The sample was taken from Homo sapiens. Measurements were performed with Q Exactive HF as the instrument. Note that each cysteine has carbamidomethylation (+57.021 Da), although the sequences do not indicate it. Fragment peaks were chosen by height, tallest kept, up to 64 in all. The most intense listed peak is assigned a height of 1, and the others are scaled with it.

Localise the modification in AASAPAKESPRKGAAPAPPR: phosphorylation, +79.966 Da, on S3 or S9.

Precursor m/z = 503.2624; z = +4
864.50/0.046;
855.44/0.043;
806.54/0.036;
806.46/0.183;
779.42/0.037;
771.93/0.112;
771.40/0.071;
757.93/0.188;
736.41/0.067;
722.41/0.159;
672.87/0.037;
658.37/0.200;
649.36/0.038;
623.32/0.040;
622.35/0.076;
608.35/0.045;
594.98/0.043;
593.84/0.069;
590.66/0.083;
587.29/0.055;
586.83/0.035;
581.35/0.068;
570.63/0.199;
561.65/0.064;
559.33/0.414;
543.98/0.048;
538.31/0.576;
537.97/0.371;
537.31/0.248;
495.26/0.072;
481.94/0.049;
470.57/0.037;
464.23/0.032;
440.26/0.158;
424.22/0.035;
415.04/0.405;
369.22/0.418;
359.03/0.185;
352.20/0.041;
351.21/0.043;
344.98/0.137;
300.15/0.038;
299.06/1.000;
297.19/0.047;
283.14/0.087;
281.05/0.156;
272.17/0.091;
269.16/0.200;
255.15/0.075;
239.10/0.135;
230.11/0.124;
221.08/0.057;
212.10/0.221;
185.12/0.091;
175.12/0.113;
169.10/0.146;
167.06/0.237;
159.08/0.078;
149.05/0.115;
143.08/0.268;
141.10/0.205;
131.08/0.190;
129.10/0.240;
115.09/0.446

AASAPAKES(+79.97)PRKGAAPAPPR, modified at S9. The ion evidence from b3 at 230.11, y16(3+) at 570.63 and y14(2+) at 771.40 matches a modified S9 and not a modification on S3.

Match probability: 99%
Fragment ions: {"y1 +R": 175.12, "y2 +P": 272.17, "y3 +P": 369.22, "y3(2+)": 185.12, "y4 +A": 440.26, "y5 +P": 537.31, "y5(2+)": 269.16, "y6 +A": 608.35, "y8 +GA": 736.41, "y9 +K": 864.50, "y11(2+) +PR": 559.33, "y14(2+) +KES(+79.97)": 771.40, "y16(2+) +PA": 855.44, "y16(3+)": 570.63, "y18(3+) +SA": 623.32, "b2 +AA": 143.08, "b3 +S": 230.11, "y2-NH3": 255.15, "y3-H2O": 351.21, "y3-NH3": 352.20, "y12-H3PO4(2+)": 593.84, "y13-H3PO4(2+)": 658.37, "y14-H3PO4(2+)": 722.41, "y15-H3PO4(2+)": 757.93, "y16-H3PO4(2+)": 806.46, "b3-H2O": 212.10, "b4-H2O": 283.14, "a2": 115.09, "int(AS-CO)": 131.08, "int(AP-CO)": 141.10, "int(AS)": 159.08, "int(AP)": 169.10, "int(PAK)": 297.19, "int(PRKGAA)": 581.35}